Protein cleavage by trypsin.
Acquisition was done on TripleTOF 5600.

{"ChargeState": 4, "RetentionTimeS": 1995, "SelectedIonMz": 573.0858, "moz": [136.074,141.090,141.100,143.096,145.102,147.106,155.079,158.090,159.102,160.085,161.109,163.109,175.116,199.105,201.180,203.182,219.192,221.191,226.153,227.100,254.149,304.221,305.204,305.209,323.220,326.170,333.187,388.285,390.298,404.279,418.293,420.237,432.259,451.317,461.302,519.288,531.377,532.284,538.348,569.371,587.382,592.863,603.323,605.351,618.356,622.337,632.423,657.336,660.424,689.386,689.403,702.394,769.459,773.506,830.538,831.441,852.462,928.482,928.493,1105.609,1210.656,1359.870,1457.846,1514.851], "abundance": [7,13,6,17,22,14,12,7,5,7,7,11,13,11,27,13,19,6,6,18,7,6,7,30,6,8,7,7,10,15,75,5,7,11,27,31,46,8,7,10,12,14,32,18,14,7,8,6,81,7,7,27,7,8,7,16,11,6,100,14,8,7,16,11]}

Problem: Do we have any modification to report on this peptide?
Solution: Yes. Present: an iTRAQ 8-plex tag on the N-terminus and an iTRAQ 8-plex tag on K5.

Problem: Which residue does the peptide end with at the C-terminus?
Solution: Arginine [R].

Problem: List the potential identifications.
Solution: [iTRAQ8plex]-VSNFK[iTRAQ8plex]PGVYAVSVTGR [0.99]

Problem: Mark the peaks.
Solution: 519.288: y5+, 605.351: b3+, 404.279: b1+, 592.863: b5++, 618.356: y6+, 1105.609: y11+, 175.116: y1+, 852.462: y8+, 689.386: y7+, 136.074: Y immonium, 432.259: y4+, 158.090: y1-NH3+, 333.187: y3+, 769.459: y12++

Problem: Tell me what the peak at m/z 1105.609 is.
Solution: Peak m/z 1105.609 -> y11+: the last 11 residues (PGVYAVSVTGR), charge 1+.